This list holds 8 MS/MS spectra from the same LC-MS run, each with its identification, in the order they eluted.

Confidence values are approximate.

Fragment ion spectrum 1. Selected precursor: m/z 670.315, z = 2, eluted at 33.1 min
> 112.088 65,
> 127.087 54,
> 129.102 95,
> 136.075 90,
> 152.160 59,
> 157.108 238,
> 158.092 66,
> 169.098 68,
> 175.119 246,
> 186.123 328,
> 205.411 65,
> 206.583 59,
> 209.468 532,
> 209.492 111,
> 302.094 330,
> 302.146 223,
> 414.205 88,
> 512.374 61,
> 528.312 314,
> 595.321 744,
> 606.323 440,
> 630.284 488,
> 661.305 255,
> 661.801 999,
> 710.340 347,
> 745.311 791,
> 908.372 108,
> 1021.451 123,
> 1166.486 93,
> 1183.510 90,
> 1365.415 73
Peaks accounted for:
y1 +R: 175.119
y5: 595.321
y6 +D: 710.340
y10: 1183.510
b3 +RQE: 414.205
b5 +TD: 630.284
b6 +D: 745.311
b7 +Y: 908.372
b8 +I: 1021.451
y1-H2O: 157.108
y1-NH3: 158.092
y3-NH3: 302.146
y10-NH3: 1166.486
precursor-H2O²⁺: 661.305
precursor-NH3²⁺: 661.801
imm R-NH3: 112.088
imm Y: 136.075
Peptide call: RQETDDYISGR
ID confidence: 99%
Share of listed intensity explained: 66%
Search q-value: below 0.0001
Source protein: Phosphate ABC transporter ATP-binding protein (BSQ49_08560, A0A3S6QQD5)
Taxon: Liquorilactobacillus hordei
Measured neutral mass: 1338.615 Da

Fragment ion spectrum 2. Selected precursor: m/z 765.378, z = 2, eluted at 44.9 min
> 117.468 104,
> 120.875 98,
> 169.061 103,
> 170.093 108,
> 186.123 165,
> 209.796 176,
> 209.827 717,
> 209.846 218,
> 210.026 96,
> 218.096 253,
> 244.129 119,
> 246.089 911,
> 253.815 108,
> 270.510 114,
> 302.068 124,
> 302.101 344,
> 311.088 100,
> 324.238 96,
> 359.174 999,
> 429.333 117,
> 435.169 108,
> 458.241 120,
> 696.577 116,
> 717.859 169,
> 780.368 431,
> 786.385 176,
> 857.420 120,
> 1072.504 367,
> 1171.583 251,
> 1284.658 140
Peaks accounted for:
y7: 786.385
y8 +A: 857.420
y10 +NT: 1072.504
y11 +V: 1171.583
y12 +I: 1284.658
b2 +NM: 246.089
b3 +I: 359.174
b4 +V: 458.241
a2: 218.096
Peptide call: NMIVNTAGPAHNYK
ID confidence: 90%
Share of listed intensity explained: 47%
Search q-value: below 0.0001
Source protein: Solute-binding protein family 5 domain-containing protein (BSQ49_09670, A0A3S6QQU6)
Taxon: Liquorilactobacillus hordei
Measured neutral mass: 1528.741 Da

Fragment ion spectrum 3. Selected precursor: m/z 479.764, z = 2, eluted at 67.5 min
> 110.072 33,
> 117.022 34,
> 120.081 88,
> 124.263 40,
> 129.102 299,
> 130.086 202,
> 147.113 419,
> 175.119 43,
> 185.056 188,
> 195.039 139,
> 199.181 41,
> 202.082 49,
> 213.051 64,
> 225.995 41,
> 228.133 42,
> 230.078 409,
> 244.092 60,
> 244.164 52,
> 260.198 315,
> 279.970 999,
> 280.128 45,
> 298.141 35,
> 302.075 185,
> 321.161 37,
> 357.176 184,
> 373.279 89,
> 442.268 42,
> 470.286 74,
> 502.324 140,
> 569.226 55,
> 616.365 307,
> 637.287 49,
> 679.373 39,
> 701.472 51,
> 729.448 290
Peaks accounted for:
y1 +K: 147.113
y2 +L: 260.198
y3 +I: 373.279
y4 +E: 502.324
y5 +N: 616.365
y6 +L: 729.448
b2 +DN: 230.078
y1-H2O: 129.102
y1-NH3: 130.086
b2-NH3: 213.051
b5-NH3: 569.226
a2: 202.082
int(NL): 228.133
int(NE): 244.092
int(LNE): 357.176
Peptide call: DNLNEILK
ID confidence: 99%
Share of listed intensity explained: 56%
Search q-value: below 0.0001
Measured neutral mass: 957.513 Da

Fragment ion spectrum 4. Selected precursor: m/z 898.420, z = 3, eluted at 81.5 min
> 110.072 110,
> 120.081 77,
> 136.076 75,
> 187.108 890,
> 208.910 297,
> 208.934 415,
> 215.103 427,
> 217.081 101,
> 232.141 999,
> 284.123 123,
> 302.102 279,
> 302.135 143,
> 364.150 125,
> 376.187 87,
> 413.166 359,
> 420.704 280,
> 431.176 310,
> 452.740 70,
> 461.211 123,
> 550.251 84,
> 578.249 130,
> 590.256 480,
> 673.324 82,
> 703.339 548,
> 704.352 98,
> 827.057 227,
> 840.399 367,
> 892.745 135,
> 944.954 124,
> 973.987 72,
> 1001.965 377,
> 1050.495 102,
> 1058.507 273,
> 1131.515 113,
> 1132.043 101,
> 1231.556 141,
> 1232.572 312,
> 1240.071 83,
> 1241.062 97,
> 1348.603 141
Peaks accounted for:
y2 +GR: 232.141
y4 +ND: 461.211
y5 +E: 590.256
y6 +I: 703.339
y7 +H: 840.399
y7²⁺: 420.704
y9 +QY: 1131.515
y10 +T: 1232.572
y11²⁺ +I: 673.324
y17²⁺: 1001.965
y18²⁺ +L: 1058.507
y19²⁺ +F: 1132.043
y21²⁺ +SE: 1240.071
y21³⁺: 827.057
b2 +DV: 215.103
b3 +S: 302.135
b4 +E: 431.176
b5 +F: 578.249
b12: 1348.603
b21²⁺: 1231.556
b3-H2O: 284.123
b4-H2O: 413.166
a2: 187.108
a5: 550.251
precursor-NH3³⁺: 892.745
int(SE): 217.081
int(SEF): 364.150
int(FLD): 376.187
imm H: 110.072
imm F: 120.081
imm Y: 136.076
Peptide call: DVSEFLDNNKADITQYHIENDGR
ID confidence: 99%
Share of listed intensity explained: 83%
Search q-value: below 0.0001
Source protein: 2,3,4,5-tetrahydropyridine-2,6-dicarboxylate N-acetyltransferase (dapH, A0A3Q8CT70)
Taxon: Liquorilactobacillus hordei
Measured neutral mass: 2692.238 Da

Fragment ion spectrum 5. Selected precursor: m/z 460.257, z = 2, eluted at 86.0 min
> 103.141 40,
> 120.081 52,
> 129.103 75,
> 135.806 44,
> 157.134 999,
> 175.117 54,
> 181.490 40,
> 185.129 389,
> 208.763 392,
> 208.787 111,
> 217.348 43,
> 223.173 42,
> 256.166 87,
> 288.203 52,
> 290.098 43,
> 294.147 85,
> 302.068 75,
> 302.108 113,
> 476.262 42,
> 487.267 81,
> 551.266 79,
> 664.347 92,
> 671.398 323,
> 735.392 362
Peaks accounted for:
y2 +M[+15.9949]K: 294.147
y4 +AW: 551.266
y5 +L: 664.347
y6 +A: 735.392
b2 +AI: 185.129
b3 +A: 256.166
y1-H2O: 129.103
y4-CH4SO: 487.267
a2: 157.134
Peptide call: AIALAWM[+15.9949]K
ID confidence: 99%
Share of listed intensity explained: 61%
Measured neutral mass: 918.499 Da

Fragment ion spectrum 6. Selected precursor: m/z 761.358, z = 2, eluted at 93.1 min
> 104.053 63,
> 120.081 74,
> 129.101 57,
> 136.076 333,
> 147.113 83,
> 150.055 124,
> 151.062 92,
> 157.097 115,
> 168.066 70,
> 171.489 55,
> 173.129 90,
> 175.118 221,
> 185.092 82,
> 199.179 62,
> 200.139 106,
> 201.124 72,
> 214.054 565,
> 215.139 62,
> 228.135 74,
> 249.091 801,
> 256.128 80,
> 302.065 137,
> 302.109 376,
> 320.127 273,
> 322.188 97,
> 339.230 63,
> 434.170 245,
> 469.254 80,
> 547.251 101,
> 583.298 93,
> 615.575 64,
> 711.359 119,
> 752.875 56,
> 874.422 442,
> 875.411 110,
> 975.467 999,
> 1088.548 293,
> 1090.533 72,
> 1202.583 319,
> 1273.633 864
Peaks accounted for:
y1 +R: 175.118
y2 +F: 322.188
y3 +F: 469.254
y4 +N: 583.298
y5 +Q: 711.359
y6 +Y: 874.422
y7 +T: 975.467
y8 +I: 1088.548
y9 +N: 1202.583
y10 +A: 1273.633
b2 +TM[+15.9949]: 249.091
b3 +A: 320.127
b4 +N: 434.170
b5 +I: 547.251
b2-CH4SO: 185.092
b3-CH4SO: 256.128
int(NI-CO): 200.139
int(IT): 215.139
int(NI): 228.135
imm M: 104.053
imm F: 120.081
imm Y: 136.076
Peptide call: TM[+15.9949]ANITYQNFFR
ID confidence: 99%
Share of listed intensity explained: 72%
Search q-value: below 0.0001
Source protein: Protein translocase subunit SecA (secA, A0A3Q8C8Y9)
Taxon: Liquorilactobacillus hordei
Measured neutral mass: 1520.701 Da

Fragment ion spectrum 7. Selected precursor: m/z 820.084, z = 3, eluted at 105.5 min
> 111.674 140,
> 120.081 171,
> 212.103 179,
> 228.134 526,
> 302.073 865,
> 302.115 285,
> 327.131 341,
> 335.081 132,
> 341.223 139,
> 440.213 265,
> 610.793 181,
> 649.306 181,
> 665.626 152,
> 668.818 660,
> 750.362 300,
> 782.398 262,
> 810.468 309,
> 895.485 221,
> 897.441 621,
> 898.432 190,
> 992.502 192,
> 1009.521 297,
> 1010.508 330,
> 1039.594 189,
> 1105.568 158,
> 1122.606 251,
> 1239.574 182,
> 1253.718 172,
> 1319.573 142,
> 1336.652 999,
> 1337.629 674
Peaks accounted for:
y6: 649.306
y7 +T: 750.362
y8 +F: 897.441
y9 +L: 1010.508
y11 +ND: 1239.574
y12 +P: 1336.652
y12²⁺: 668.818
b7: 782.398
b8 +L: 895.485
b9 +N: 1009.521
b10 +L: 1122.606
y8-H2O²⁺: 440.213
b9-NH3: 992.502
b10-NH3: 1105.568
int(PN): 212.103
int(LN): 228.134
int(PND): 327.131
imm F: 120.081
Peptide call: QAHFQGILNLPNDLFTSQESAK
ID confidence: 90%
Share of listed intensity explained: 63%
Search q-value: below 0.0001
Source protein: SAM-dependent methyltransferase (BSQ49_08265, A0A3Q8CKK2)
Taxon: Liquorilactobacillus hordei
Measured neutral mass: 2457.230 Da

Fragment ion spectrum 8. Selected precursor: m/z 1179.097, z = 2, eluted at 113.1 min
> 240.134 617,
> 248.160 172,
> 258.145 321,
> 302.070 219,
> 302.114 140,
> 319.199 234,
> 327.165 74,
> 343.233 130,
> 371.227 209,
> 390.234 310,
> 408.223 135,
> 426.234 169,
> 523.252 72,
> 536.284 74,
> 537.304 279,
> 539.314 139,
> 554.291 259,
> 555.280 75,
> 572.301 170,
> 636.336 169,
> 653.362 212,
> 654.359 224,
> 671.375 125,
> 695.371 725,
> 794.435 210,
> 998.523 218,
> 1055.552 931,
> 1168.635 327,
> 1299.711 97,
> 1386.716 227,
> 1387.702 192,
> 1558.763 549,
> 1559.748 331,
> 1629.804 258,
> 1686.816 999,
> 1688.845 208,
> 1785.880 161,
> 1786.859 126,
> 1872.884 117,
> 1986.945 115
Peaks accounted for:
y2 +TK: 248.160
y3 +A: 319.199
y4 +A: 390.234
y5 +F: 537.304
y7 +GT: 695.371
y8 +V: 794.435
y10 +GF: 998.523
y11 +G: 1055.552
y12 +I: 1168.635
y14 +SM: 1386.716
y16 +GD: 1558.763
y17 +A: 1629.804
y18 +G: 1686.816
y19 +V: 1785.880
y20 +S: 1872.884
y21 +N: 1986.945
b3 +GTV: 258.145
b4 +I: 371.227
b6 +NS: 572.301
b7 +V: 671.375
b3-H2O: 240.134
b6-H2O: 554.291
b6-NH3: 555.280
b7-H2O: 653.362
a4: 343.233
Peptide call: GTVINSVGAGDSMIGGFVGTFAATK
ID confidence: 99%
Share of listed intensity explained: 77%
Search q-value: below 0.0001
Source protein: Tagatose-6-phosphate kinase (BSQ49_00325, A0A3Q8CAS1)
Taxon: Liquorilactobacillus hordei
Measured neutral mass: 2356.179 Da

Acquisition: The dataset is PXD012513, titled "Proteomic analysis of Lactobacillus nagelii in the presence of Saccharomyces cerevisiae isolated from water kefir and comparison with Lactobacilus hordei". Sample conditions: organism: Liquorilactobacillus hordei; strain: TMW 1.1822; material: whole culture cells; treatment: none (single culture); time: 10 hour; medium: water kefir medium. Digestion enzyme: trypsin. How were the spectra acquired? On Q Exactive HF, using HCD.